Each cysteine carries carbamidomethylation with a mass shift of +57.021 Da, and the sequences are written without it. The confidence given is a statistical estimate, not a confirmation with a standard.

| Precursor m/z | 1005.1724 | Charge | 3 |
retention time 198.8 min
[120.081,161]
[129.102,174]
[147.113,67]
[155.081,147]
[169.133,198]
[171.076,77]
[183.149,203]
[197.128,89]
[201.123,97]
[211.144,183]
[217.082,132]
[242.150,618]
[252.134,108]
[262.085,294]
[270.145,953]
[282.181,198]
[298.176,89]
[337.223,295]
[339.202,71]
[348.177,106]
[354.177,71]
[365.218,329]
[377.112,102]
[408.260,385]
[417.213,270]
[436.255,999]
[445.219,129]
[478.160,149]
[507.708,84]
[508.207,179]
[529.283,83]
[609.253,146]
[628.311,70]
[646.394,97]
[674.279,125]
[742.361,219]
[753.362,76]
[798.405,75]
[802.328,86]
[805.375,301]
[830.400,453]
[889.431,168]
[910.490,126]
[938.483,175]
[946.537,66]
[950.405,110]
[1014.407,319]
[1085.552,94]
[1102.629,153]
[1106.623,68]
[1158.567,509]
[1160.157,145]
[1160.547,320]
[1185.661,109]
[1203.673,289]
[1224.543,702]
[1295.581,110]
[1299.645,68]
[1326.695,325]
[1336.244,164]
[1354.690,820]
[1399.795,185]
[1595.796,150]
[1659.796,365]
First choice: [+42.0106]-AGVFPYRGPGNPVPGPLAPLPDYM[+15.9949]SEEK (prob. 90%)
Molecular formula: C138H205N33O41S
Calculated monoisotopic mass: 3012.4691 Da
Backbone bonds with an ion: 12 of 27
Taxon: Homo sapiens
Order taken from the database: A1-G2, P5-N11, P14-G15, P16-L17, P19-L20, P21-D22, Y23-E27
Fragment matches:
120.08: F immonium
129.10: y1-H2O
147.11: y1
155.08: GP internal
169.13: PV-CO internal
171.08: b2
183.15: PL-CO internal
197.13: PV internal
211.14: PL internal
217.08: SE internal
242.15: a3
252.13: b3-H2O
270.15: b3
282.18: PLA internal
339.20: GPLA internal
365.22: PGPL internal
417.21: b4
436.26: PGPLA internal
507.71: y8++
628.31: b12++
753.36: y13++
798.41: y15-CH4SO++
802.33: y6
830.40: y15++
950.41: y8-CH4SO
1014.41: y8
1158.57: b11
1160.55: y10-CH4SO
1224.54: y10
1295.58: y11
1326.70: a13
1354.69: b13
1595.80: y15-CH4SO
1659.80: y15

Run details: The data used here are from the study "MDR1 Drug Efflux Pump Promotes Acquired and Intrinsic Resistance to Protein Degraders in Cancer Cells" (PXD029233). Material from Homo sapiens was analysed. Sample conditions: strain: SUM159; material: cancer cells; resistance: MZ1-resistant; extract: total proteome. Protein digestion was performed with trypsin. Precursor fragmentation: HCD.